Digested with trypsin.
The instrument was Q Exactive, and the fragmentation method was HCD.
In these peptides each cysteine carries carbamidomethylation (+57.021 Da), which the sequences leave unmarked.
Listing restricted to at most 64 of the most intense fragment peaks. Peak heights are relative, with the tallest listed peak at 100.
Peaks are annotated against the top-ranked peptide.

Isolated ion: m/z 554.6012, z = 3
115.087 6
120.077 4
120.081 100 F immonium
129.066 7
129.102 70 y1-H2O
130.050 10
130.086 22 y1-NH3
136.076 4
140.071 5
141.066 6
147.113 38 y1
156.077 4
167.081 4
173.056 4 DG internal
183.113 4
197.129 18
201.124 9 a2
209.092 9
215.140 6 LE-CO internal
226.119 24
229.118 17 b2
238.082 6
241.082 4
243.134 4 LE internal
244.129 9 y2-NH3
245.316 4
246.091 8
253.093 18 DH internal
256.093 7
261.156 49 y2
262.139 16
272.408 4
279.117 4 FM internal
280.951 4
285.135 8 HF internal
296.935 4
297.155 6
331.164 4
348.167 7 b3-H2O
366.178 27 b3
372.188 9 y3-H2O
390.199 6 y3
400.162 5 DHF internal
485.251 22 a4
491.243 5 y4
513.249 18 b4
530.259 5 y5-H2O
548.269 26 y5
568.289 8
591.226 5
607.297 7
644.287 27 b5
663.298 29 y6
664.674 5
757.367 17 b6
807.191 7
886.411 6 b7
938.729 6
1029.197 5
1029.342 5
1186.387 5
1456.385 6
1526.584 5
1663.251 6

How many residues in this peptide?
14 residues.

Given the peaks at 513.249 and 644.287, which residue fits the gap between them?
The spacing of 131.038 matches methionine (M), whose residue mass is 131.040.

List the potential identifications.
IDHFMLELDGTENK (confidence 99%)